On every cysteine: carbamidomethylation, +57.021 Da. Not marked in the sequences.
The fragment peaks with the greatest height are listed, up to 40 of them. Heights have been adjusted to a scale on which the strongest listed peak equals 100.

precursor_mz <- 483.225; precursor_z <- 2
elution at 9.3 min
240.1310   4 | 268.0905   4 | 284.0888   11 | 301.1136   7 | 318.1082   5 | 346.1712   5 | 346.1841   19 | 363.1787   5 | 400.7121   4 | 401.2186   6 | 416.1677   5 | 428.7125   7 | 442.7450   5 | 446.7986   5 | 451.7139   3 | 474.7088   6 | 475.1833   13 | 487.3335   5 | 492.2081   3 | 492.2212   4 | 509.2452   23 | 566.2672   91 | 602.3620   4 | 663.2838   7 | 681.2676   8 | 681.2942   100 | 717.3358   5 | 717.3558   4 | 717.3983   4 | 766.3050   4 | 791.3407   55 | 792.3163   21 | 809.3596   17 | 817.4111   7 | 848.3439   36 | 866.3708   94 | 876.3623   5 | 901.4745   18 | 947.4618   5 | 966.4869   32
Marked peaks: int(GQD) (301.1136), y3 (346.1841), precursor-NH3++ (474.7088), y4-NH3 (492.2212), y4 (509.2452), y5 (566.2672), y6-H2O (663.2838), y6 (681.2942), b8 (791.3407), y7-NH3 (792.3163), y7 (809.3596), y8 (866.3708)
Plausible peptides: {"VGQDGYGNR": 0.99}
Modifications: none | Formula: C39H60N14O15 | Explained intensity: 67% | Bonds covered: 7 of 8 | Species: Caulobacter vibrioides | Cleavage: one end was not made by the enzyme | Order taken from the database: G7-N8

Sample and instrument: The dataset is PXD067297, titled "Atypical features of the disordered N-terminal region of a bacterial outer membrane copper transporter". This one is from Caulobacter vibrioides NA1000. The sample: strain: NA1000; medium: PYE. Digested with trypsin. Run on timsTOF Pro.